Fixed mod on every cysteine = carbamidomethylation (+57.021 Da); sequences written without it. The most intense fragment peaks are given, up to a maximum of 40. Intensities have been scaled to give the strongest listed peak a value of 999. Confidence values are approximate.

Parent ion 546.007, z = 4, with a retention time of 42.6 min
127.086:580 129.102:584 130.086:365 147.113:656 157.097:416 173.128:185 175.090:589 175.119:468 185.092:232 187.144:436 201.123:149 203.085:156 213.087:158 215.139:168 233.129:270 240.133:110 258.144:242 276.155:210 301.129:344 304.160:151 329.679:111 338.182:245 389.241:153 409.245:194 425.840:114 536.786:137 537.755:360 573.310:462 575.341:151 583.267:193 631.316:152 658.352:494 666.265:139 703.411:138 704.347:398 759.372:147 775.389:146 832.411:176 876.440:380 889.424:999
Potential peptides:
#1 SPDQSEHTDGHTSVQSVIEK (90%)
Molecular formula: C89H141N27O37; Matched intensity: 26%; Bonds covered: 5 of 19; From protein: TNFAIP3-interacting protein 2 (TNIP2, Q8NFZ5); Location: 186-205; Organism: Homo sapiens; Neutral mass: 2179.999 Da; Order not fixed by the main ion series: S1-P2, D3-Q15, S16-V17
Peak annotations:
129.10  y1-H2O
130.09  y1-NH3
147.11  y1
157.10  a2
185.09  b2
258.14  y2-H2O
276.16  y2
389.24  y3
575.34  y5

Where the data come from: Species in the dataset: Homo sapiens and Mus musculus. Affinity-purified LRRC8A/C volume-regulated anion channel complexes from HEK293 cells (endogenous or overexpressed) were analysed by targeted mass spectrometry. Heavy-labelled reference peptides were used to determine the absolute ratio of LRRC8A to LRRC8C subunits. Cleavage enzyme: trypsin. Data were collected on Orbitrap Exploris 480.